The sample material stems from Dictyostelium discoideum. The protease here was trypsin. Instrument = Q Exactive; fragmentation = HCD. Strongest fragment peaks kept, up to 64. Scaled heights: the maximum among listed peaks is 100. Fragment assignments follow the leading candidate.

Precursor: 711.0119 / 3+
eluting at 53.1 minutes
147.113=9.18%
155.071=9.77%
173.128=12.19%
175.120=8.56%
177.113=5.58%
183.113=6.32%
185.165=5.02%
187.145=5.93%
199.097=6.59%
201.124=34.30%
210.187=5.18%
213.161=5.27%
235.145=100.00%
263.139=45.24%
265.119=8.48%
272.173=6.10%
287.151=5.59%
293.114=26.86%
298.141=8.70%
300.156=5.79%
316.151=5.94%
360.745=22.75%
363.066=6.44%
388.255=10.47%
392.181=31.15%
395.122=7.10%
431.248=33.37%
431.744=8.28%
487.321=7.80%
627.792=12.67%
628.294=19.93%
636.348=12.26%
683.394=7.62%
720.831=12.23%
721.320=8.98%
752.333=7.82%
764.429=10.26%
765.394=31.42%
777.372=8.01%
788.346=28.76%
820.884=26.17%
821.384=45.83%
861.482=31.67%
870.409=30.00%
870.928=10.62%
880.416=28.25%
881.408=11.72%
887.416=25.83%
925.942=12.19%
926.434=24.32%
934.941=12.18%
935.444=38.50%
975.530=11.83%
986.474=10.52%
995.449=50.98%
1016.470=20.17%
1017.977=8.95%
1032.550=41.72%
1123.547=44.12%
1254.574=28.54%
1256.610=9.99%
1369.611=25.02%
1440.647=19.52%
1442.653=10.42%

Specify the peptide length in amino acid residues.
It contains 18 residues.

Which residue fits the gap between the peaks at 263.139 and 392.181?
A gap of 129.042 fits glutamate (E), residue mass 129.043.

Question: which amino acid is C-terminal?
Arginine, symbol R.

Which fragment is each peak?
- 175.120: y1 +R
- 636.348: y5
- 765.394: y6 +E
- 880.416: y7 +D
- 995.449: y8 +D
- 1123.547: y9 +K
- 1254.574: y10 +M
- 627.792: y10++
- 1369.611: y11 +D
- 1440.647: y12 +A
- 720.831: y12++
- 777.372: y13++ +L
- 820.884: y14++ +S
- 870.409: y15++ +V
- 934.941: y16++ +E
- 1016.470: y17++ +Y
- 263.139: b2 +VY
- 392.181: b3 +E
- 925.942: y16-H2O++
- 926.434: y16-NH3++
- 235.145: a2
- 173.128: SL-CO internal
- 183.113: SL-H2O internal
- 201.124: SL internal
- 265.119: YE-CO internal
- 293.114: YE internal
- 298.141: EVS-H2O internal
- 300.156: LAD internal
- 316.151: EVS internal
- 821.384: y14++ isotope

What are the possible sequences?
- VYEVSLADMKDDESQVFR, probability 99%